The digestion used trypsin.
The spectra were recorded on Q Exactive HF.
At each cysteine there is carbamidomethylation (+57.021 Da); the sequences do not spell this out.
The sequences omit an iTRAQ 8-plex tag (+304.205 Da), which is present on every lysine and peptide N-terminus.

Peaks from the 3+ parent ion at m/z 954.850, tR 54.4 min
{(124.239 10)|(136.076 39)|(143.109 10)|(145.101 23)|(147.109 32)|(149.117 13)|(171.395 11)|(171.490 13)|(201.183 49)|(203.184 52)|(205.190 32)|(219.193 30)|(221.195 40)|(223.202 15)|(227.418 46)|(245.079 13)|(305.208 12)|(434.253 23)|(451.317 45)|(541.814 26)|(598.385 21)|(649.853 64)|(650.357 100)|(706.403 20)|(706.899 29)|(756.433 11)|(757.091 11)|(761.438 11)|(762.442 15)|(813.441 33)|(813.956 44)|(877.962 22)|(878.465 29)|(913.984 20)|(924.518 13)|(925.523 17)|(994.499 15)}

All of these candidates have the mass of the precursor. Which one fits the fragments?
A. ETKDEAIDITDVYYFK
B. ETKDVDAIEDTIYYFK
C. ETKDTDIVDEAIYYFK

C

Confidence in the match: almost certain
Fragment annotation:
  650.36 b6(2+)+i
  649.85 b6(2+)
  451.32 y1
  136.08 imm. Y
  813.44 b9(2+)
  706.90 b7(2+)+i
  878.47 b10(2+)+i
  541.81 b4(2+)
  434.25 b1
  877.96 b10(2+)
  598.39 y2
  706.40 b7(2+)
  924.52 y4
  305.21 intact tag
  761.44 y3